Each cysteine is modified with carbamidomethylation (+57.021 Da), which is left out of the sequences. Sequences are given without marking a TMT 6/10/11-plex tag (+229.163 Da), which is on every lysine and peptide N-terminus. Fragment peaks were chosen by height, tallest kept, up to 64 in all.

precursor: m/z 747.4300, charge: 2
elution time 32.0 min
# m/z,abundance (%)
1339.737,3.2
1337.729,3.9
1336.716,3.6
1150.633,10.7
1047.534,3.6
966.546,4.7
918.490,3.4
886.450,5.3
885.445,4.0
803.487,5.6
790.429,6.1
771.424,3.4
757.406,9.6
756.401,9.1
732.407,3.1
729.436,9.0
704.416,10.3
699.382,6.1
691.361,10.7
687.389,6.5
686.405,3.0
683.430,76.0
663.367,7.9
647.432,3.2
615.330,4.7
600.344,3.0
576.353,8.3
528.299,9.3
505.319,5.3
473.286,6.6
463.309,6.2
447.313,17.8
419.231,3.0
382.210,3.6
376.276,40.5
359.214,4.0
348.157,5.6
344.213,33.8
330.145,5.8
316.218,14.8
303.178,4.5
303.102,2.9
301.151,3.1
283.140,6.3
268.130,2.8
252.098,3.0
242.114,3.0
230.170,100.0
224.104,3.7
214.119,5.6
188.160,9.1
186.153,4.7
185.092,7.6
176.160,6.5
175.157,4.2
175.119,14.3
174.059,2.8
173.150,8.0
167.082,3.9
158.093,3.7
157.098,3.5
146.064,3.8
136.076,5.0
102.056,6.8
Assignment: NPSYVQEAK, strong, 90%
Theoretical neutral mass: 1492.8291 Da | Intensity explained: 53% | Bond coverage: 7 of 8 | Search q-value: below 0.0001 | Protein's organism: Mus musculus | Stretches of unproven order: P2-S3
Peak annotations: 230.170: intact tag, 376.276: y1, 344.213: b1, 447.313: y2, 316.218: a1, 691.361: b4, 1150.633: y8, 704.416: y4, 528.299: b3, 576.353: y3, 663.367: a4, 102.056: immonium E, 687.389: y4-NH3, 790.429: b5, 330.145: PSY-H2O internal, 803.487: y5, 348.157: PSY internal, 136.076: immonium Y, 966.546: y6, 1047.534: b7, 918.490: b6, 686.405: y4-H2O

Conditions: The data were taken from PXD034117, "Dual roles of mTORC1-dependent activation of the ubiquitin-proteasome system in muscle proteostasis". Taxonomy: Mus musculus. The enzyme used for digestion was trypsin. What were the spectra measured on? Q Exactive HF.